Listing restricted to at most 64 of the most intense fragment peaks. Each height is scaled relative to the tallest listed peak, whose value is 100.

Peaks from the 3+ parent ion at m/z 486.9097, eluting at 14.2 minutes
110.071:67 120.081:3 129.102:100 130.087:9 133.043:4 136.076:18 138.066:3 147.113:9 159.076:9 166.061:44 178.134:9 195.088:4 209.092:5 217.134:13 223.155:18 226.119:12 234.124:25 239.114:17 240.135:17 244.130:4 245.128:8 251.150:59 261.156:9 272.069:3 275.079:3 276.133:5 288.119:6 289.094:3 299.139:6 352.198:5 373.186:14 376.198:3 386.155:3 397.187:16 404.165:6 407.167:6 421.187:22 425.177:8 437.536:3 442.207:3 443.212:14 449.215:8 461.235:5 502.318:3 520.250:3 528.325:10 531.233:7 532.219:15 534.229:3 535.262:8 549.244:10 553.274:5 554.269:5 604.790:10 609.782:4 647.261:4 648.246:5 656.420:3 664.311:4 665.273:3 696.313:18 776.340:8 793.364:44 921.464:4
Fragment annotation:
- 110.071: immonium H
- 120.081: immonium F
- 129.102: y1-H2O
- 130.087: y1-NH3
- 133.043: immonium C(cam)
- 147.113: y1
- 159.076: internal-TG
- 217.134: internal-PF-CO
- 223.155: a2
- 239.114: internal-HT
- 244.130: y2-NH3
- 245.128: internal-PF
- 251.150: b2
- 261.156: y2
- 275.079: internal-C(+57.02)N
- 276.133: internal-FQ
- 288.119: internal-TGE
- 289.094: internal-QC(+57.02)
- 352.198: b3
- 373.186: internal-PFQ
- 397.187: y6++
- 421.187: y3
- 425.177: internal-HTGE
- 449.215: y11+++
- 461.235: y7++
- 520.250: b5-H2O
- 531.233: y4-H2O
- 532.219: y4-NH3
- 549.244: y4
- 554.269: y9++
- 604.790: y10++
- 647.261: internal-PFQC(+57.02)N
- 664.311: y11-H2O++
- 696.313: y5
- 776.340: y6-NH3
- 793.364: y6
- 921.464: y7
Peptide: IHTGEKPFQC(+57.02)NK
How sure: 99%
PTMs: carbamidomethylation on C10
Molecular formula: C63H99N19O19S
Precursor mass error: -0.9 ppm
Intensity explained: 71%
Bonds covered: 10 of 11
Stretches of unproven order: G4-E5

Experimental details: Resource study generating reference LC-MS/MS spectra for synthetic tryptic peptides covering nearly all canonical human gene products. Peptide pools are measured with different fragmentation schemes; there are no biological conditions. Experimental condition: run type: standard. MS2 fragmentation method: HCD. The sample consists of synthetic peptides.